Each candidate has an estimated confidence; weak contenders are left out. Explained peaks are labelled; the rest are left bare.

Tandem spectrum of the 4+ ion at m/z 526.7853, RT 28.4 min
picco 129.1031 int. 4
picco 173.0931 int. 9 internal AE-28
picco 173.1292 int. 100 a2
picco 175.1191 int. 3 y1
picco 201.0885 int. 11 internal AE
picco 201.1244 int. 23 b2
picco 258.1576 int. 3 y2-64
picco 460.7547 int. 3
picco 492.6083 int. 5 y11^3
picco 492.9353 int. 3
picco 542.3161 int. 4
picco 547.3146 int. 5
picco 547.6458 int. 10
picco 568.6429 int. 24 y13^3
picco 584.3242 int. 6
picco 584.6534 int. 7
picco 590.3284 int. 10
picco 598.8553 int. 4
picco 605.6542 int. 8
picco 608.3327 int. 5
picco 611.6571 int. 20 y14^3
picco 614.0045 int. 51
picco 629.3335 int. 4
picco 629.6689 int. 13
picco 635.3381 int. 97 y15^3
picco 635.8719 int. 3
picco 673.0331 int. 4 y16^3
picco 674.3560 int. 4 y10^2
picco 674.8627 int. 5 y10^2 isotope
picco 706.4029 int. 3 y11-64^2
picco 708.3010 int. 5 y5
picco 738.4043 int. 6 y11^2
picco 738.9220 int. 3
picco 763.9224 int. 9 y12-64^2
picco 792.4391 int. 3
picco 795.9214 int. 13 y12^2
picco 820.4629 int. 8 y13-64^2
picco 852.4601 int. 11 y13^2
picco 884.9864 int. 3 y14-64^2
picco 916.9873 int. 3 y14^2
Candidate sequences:
- SLAELDKLREKLQEEM(+15.99)R: high, 99%
Modifications: oxidation on M16
Theoretical neutral mass: 2103.0994 Da
Precursor mass error: +6.0 ppm
Matched intensity: 71%
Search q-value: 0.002
Source protein: NAD(P)-dependent iron-only hydrogenase iron-sulfur protein (SAMN02745219_01252, A0A1M6EMS8)

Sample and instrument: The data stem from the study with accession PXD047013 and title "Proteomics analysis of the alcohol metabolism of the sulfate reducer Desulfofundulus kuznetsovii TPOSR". The sample originates from Desulfofundulus sp. TPOSR. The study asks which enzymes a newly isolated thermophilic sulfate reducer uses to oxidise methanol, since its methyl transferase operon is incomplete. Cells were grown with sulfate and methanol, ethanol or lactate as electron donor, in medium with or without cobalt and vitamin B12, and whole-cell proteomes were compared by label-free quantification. Recorded for this sample: strain: TPOSR (DSM 110707); genome: GCF_011393055.1; material: cells; treatment: methanol (20 mM) as electron donor; time: mid-exponential phase. Digestion protease: trypsin. The instrument in this experiment was Orbitrap Exploris 480; ions were fragmented by HCD.